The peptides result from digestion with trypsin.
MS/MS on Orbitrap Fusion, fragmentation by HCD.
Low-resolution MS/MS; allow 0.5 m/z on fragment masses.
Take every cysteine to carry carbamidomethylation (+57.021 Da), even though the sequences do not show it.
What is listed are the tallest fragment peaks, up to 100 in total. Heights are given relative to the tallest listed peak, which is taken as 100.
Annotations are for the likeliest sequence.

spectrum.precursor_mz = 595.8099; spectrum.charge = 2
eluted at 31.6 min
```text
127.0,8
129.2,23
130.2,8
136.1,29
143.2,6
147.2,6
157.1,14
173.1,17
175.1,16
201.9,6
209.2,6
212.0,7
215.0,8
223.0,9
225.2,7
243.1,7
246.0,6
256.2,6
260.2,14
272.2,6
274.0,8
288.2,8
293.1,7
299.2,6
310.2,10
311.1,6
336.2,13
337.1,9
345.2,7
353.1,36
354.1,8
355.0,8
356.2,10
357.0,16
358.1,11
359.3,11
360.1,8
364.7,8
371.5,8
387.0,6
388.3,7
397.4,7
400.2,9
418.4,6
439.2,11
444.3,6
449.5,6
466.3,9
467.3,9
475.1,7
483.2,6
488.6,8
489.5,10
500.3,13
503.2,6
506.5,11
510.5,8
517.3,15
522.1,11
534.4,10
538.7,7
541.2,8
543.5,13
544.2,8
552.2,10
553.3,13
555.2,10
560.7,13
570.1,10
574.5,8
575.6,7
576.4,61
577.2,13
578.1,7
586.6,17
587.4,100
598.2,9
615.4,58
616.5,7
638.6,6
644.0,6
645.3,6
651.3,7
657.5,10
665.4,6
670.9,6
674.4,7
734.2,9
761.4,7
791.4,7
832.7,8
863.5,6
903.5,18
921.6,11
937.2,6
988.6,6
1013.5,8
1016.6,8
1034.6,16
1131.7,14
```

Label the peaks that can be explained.
y(1) +R = 175.1, y(2) +L = 288.2, y(4) +CQ = 576.4, y(7) +MVD = 921.6, y(8) +L = 1034.6, b(4) = 500.3, b(5) +D = 615.4, b(7) +CQ = 903.5, y(1)-18 = 157.1, y(5)-17 = 674.4, b(4)-17 = 483.2, a(1) = 129.2, y(4) M+1 = 577.2, b(5) M+1 = 616.5

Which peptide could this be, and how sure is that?
RLMVDCQLR
ID confidence: near certain

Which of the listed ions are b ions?
b4, b5 and b7.

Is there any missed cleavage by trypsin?
Number missed: 1, directly after R1.

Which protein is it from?
Protein-L-isoaspartate O-methyltransferase (KEC54_26855, A0AAX3WEX1), residues 9 to 17 (shared; other genes: 2).

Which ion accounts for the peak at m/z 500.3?
That's b(4) at m/z 500.3, in other words the first 4 residues (RLMV), charge 1+.